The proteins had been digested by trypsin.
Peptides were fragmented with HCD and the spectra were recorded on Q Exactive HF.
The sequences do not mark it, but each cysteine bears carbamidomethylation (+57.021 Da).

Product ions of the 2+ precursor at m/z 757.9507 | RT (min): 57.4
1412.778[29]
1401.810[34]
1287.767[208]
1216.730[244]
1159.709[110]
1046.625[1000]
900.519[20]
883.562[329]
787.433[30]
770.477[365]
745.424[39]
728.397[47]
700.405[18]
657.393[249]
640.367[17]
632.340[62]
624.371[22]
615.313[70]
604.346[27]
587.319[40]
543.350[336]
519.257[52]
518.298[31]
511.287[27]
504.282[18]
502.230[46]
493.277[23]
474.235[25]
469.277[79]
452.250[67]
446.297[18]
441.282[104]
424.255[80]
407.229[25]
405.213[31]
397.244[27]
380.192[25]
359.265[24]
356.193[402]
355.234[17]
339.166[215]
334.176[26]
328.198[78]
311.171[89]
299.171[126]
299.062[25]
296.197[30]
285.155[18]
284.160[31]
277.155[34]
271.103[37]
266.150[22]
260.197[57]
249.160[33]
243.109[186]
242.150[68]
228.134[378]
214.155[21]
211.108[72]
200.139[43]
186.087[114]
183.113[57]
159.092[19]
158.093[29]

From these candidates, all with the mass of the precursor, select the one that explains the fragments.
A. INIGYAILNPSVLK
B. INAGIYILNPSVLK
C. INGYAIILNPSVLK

The answer is B, INAGIYILNPSVLK. Matched b and y fragment ions: 12 for A, 18 for B and 14 for C.

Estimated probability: 0.99
Peak labels: 260.197 is y2 | 359.265 is y3 | 446.297 is y4 | 543.350 is y5 | 657.393 is y6 | 770.477 is y7 | 883.562 is y8 | 1046.625 is y9 | 1159.709 is y10 | 1216.730 is y11 | 1287.767 is y12 | 1401.810 is y13 | 228.134 is b2 | 299.171 is b3 | 356.193 is b4 | 469.277 is b5 | 632.340 is b6 | 745.424 is b7 | 640.367 is y6-17 | 211.108 is b2-17 | 339.166 is b4-17 | 452.250 is b5-17 | 615.313 is b6-17 | 728.397 is b7-17 | 200.139 is a2 | 328.198 is a4 | 441.282 is a5 | 604.346 is a6 | 158.093 is internal-NA-28 | 186.087 is internal-NA | 242.150 is internal-AGI | 243.109 is internal-NAG | 249.160 is internal-IY-28 | 266.150 is internal-PSV-18 | 277.155 is internal-IY | 284.160 is internal-PSV | 334.176 is internal-GIY | 397.244 is internal-PSVL | 405.213 is internal-AGIY | 504.282 is internal-YILN